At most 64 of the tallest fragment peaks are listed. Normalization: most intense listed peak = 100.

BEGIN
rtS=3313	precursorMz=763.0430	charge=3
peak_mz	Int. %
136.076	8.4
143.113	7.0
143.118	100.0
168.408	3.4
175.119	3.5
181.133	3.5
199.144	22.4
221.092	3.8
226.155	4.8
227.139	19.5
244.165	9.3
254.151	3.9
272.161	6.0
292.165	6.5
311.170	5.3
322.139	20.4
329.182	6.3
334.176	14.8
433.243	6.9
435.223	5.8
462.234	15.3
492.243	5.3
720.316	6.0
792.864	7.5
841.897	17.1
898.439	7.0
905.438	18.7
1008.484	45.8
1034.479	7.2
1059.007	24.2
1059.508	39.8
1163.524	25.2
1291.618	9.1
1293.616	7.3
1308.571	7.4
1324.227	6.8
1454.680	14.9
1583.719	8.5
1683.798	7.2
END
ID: [Carbamidomethyl]-ITGYIVEYKEEGKEEWEK [0.80] or none of these [0.20]
Precursor neutral mass: 2286.107 Da
What each peak is: 136.08 is Imm-Y, 143.12 is a1, 221.09 is internal GY, 244.17 is a2, 254.15 is b2-H2O, 272.16 is b2, 292.17 is internal YK, 311.17 is b3-H2O, 322.14 is internal TGY, 329.18 is b3, 334.18 is internal GYI, 433.24 is internal GYIV, 435.22 is internal TGYI, 462.23 is y3, 492.24 is b4, 720.32 is y5, 841.90 is y13^2, 898.44 is y14^2, 905.44 is y7, 1008.48 is y16^2, 1034.48 is y8, 1059.01 is y17^2, 1059.51 is y17^2 M+1, 1163.52 is y9, 1291.62 is y10, 1454.68 is y11, 1583.72 is y12

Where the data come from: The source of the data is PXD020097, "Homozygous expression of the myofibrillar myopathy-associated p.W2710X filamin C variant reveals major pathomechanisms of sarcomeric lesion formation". Organism: Mus musculus. Recorded for this sample: material: soleus muscle fiber sarcoplasm, laser-microdissected; extract: tryptic digest. The digestion used trypsin. The instrument used was Q Exactive.